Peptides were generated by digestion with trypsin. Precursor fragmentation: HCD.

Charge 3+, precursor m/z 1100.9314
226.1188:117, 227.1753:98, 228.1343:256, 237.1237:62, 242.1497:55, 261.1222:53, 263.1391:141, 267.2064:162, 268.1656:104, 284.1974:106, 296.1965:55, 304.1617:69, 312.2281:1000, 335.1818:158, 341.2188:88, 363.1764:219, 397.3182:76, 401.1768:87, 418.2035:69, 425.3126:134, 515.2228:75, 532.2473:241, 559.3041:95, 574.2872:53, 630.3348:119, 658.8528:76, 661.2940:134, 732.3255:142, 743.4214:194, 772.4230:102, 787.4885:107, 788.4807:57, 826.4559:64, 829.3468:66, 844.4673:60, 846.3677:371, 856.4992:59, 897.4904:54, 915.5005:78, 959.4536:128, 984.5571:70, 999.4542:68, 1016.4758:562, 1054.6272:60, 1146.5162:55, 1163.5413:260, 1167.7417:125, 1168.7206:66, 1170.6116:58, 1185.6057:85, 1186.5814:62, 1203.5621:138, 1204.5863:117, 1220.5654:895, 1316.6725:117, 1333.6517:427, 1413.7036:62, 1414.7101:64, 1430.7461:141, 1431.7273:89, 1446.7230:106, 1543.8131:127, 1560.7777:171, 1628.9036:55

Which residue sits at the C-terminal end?
Residue: arginine (R).

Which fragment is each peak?
m/z 304.16: y2
m/z 418.20: y3
m/z 532.25: y4
m/z 661.29: y5
m/z 732.33: y6
m/z 846.37: y7
m/z 959.45: y8
m/z 1016.48: y9
m/z 1163.54: y10
m/z 1220.57: y11
m/z 1333.65: y12
m/z 1446.72: y13
m/z 1560.78: y14
m/z 312.23: b3
m/z 425.31: b4
m/z 787.49: b8
m/z 1054.63: b11
m/z 984.56: b20^2
m/z 401.18: y3-NH3
m/z 515.22: y4-NH3
m/z 829.35: y7-NH3
m/z 999.45: y9-NH3
m/z 1146.52: y10-NH3
m/z 397.32: a4
m/z 226.12: int PAG
m/z 227.18: int II
m/z 228.13: int NL
m/z 268.17: int PVA
m/z 284.20: int VAI
m/z 341.22: int LNL
m/z 363.18: int PAGH

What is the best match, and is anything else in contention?
VVIIPAGHPVAITASSNLNLLGFGINAENNER
How sure: 99%